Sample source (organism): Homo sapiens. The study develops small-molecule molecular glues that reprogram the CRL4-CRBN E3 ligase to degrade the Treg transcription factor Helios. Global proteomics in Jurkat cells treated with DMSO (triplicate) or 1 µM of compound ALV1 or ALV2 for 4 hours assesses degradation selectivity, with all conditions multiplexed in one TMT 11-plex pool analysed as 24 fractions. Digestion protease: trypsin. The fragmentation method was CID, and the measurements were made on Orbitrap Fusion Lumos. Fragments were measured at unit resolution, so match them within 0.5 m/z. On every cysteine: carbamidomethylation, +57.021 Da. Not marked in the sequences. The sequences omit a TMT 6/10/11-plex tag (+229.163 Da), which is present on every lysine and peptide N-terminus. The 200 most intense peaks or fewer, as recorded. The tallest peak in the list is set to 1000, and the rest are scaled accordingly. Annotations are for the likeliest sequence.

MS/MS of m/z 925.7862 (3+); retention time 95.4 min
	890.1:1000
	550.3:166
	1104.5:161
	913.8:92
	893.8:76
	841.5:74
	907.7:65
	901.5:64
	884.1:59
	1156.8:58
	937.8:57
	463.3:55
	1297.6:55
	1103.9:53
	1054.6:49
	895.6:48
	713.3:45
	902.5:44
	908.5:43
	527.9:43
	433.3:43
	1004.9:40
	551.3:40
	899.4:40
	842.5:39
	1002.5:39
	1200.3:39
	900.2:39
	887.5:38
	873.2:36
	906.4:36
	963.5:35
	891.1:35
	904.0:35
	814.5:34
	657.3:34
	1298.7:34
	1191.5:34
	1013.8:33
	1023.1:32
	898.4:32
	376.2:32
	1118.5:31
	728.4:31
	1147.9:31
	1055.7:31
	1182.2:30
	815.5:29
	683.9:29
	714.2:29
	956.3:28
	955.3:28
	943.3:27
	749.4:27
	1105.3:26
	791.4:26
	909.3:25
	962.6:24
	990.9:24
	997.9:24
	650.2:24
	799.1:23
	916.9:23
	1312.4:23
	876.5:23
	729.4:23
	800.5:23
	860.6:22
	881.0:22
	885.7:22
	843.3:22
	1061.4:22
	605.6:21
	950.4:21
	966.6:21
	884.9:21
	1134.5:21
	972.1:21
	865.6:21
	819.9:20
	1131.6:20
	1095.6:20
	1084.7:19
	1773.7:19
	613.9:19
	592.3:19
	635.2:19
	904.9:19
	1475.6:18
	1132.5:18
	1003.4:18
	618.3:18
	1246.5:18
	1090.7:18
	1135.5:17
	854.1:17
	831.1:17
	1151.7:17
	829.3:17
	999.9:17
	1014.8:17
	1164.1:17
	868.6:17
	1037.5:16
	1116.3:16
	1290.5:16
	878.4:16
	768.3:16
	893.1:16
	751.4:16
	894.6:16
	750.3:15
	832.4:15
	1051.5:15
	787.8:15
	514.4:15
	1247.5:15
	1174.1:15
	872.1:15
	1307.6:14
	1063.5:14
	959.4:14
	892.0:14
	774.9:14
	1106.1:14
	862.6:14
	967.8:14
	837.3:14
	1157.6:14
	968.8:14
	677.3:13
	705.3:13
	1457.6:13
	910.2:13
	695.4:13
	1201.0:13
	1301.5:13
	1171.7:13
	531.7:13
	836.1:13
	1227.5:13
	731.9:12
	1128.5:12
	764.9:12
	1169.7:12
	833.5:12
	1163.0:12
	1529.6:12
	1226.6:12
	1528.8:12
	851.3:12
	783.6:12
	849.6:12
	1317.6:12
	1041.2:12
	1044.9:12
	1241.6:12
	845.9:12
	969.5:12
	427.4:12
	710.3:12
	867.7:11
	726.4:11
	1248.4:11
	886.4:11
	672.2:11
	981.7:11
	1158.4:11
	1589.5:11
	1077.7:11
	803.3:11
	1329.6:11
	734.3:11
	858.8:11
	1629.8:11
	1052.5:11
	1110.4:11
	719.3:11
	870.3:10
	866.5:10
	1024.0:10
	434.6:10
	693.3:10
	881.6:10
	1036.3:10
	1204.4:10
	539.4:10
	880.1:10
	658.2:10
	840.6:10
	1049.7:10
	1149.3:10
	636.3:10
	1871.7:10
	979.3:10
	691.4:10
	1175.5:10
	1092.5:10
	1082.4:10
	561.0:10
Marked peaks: y1 = 376.2, y2 = 463.3, y3 = 550.3, y3 isotope = 551.3, b4 = 657.3, b4 isotope = 658.2, y4 = 713.3, b5 = 728.4, y5 = 814.5, b6 = 841.5, b6 isotope = 842.5, b15^2 = 887.5, y6 = 901.5, y6 isotope = 902.5, y7 = 1002.5, y7 isotope = 1003.4, b19-18^2 = 1104.5, y8 = 1131.6
Candidate sequences:
1) GEQIALN[+0.9840]VDGACADETSTYSSK - 30%